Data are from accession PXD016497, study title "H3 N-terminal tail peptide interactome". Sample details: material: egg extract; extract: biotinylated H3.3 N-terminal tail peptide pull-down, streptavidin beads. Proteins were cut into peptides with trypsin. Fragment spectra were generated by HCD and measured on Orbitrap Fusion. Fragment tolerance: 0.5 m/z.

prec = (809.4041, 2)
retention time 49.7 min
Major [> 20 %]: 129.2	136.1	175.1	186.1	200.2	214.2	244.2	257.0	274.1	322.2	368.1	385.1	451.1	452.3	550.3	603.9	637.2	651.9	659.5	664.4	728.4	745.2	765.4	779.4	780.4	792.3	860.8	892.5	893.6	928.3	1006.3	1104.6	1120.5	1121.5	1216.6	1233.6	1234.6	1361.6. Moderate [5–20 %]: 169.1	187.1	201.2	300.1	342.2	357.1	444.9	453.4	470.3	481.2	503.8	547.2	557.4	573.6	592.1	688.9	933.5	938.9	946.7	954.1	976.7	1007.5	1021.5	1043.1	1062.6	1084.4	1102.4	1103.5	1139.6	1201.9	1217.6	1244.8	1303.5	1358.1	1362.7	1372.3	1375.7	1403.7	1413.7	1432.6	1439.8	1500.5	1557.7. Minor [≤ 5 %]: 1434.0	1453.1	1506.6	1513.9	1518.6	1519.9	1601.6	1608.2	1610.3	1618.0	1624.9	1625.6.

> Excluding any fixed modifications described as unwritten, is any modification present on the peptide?
Nope.

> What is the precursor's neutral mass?
1616.794 Da, calculated as (m/z − 1.00728) × 2.

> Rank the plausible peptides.
ANAQLNNLDNVEFR (0.99)

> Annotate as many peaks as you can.
b_2-NH3 169.1, y_1 175.1, b_2 186.1, b_3 257.0, y_2 322.2, a_4 357.1, b_4-NH3 368.1, b_4 385.1, y_3 451.1, a_5 470.3, b_5-NH3 481.2, y_8++ 503.8, y_4 550.3, y_5 664.4, y_6 779.4, y_6 iso1 780.4, y_7 892.5, y_8 1006.3, y_8 iso1 1007.5, y_9-H2O 1102.4, y_9-NH3 1103.5, y_9 1120.5, y_9 iso1 1121.5, y_10-NH3 1216.6, y_10-NH3 iso1 1217.6, y_10 1233.6, y_10 iso1 1234.6, y_11 1361.6, y_11 iso1 1362.7, y_12 1432.6